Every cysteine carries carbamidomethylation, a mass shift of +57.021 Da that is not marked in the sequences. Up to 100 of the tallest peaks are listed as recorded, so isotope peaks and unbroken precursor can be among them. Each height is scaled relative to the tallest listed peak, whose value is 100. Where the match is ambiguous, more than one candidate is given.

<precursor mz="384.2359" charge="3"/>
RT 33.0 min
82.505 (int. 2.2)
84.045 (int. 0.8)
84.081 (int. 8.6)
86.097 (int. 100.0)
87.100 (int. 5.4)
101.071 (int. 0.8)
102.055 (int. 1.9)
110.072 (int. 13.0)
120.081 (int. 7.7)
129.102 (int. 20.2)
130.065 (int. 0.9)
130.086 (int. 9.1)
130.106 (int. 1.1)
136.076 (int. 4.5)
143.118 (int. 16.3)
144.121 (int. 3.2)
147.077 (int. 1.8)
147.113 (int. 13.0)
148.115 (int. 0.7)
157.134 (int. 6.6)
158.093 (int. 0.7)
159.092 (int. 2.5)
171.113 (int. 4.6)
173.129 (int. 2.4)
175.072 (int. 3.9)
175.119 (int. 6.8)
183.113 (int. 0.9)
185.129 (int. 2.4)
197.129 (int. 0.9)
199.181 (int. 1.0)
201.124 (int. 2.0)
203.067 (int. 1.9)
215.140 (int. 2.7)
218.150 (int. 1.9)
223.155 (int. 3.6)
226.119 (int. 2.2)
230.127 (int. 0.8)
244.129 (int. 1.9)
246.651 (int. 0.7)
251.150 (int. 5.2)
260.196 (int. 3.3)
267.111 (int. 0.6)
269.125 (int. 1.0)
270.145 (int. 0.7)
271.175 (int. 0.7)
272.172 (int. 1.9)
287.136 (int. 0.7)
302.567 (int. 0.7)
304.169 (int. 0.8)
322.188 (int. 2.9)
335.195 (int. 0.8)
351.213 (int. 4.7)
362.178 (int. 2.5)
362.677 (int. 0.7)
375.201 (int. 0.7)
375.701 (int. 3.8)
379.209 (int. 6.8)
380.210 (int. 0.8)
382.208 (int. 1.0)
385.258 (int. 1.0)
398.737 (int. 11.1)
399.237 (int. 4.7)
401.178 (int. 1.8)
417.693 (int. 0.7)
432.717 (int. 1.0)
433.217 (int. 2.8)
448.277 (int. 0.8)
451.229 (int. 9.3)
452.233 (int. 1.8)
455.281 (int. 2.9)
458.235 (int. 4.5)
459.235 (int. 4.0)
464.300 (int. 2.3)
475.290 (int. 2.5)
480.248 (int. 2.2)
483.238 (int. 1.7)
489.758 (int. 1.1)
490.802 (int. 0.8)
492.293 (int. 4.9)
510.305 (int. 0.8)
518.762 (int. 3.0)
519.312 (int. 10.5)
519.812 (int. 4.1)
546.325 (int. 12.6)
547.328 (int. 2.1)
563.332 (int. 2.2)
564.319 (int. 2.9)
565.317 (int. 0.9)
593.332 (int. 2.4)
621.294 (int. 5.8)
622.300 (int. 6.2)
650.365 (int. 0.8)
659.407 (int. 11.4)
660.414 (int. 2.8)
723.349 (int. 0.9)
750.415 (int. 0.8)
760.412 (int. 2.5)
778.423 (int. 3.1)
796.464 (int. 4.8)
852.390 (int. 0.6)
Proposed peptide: LGALHIAGGTIK, probability 0.99
Monoisotopic mass: 1149.6870 Da
Precursor mass error: -1.0 ppm
Matched intensity: 70%
Cleavages seen: 9 of 11
Measured neutral mass: 1149.686 Da
Stretches of unproven order: G8-T10
Peaks accounted for:
147.11	y1
260.20	y2
475.29	y5
546.33	y6
659.41	y7
796.46	y8
398.74	y8^2
455.28	y9^2
490.80	y10^2
519.31	y11^2
171.11	b2
492.29	b5
246.65	b5^2
129.10	y1-H2O
130.09	y1-NH3
201.12	y4-NH3^2
510.31	y11-H2O^2
143.12	a2
464.30	a5
157.13	internal-AL-CO
185.13	internal-AL
197.13	internal-TI-H2O
215.14	internal-TI
223.16	internal-LH-CO
251.15	internal-LH
287.14	internal-AGGT
322.19	internal-ALH
379.21	internal-GALH
84.08	Imm-K-NH3
86.10	Imm-L/I
110.07	Imm-H
87.10	Imm-L/I M+1
130.11	y1-H2O M+1
144.12	a2 M+1
148.12	y1 M+1
380.21	internal-GALH M+1
399.24	y8^2 M+1
519.81	y11^2 M+1
547.33	y6 M+1
660.41	y7 M+1

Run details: Digestion protease: trypsin. The instrument was Q Exactive HF.